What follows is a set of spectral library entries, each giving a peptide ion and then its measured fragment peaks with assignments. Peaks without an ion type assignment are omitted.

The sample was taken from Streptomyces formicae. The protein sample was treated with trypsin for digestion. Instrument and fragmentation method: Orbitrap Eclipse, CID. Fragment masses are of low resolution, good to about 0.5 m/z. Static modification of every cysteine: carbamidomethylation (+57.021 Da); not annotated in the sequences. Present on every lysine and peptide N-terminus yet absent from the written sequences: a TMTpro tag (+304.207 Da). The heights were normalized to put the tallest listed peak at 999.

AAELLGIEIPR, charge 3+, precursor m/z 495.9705
272.16 177 y2
314.16 97 y5²⁺
342.66 76 y6²⁺
345.19 257 b4²⁺
385.25 273 y3
386.23 38 y3 13C
392.75 43 b5-H2O²⁺
399.22 148 y7²⁺
401.74 759 b5²⁺
430.26 608 b6²⁺
455.79 28 y8²⁺
486.80 614 b7²⁺
490.05 34 precursor-H2O³⁺
514.26 646 y4
515.28 133 y4 13C
551.30 310 b8²⁺
576.35 113 b3
607.93 230 b9²⁺
627.41 213 y5
628.36 67 y5 13C
684.44 999 y6
685.43 281 y6 13C
689.42 606 b4
690.40 140 b4 13C
797.57 30 y7
802.48 85 b5
859.55 240 b6
860.48 91 b6 13C
Assignment confidence: confident, 99%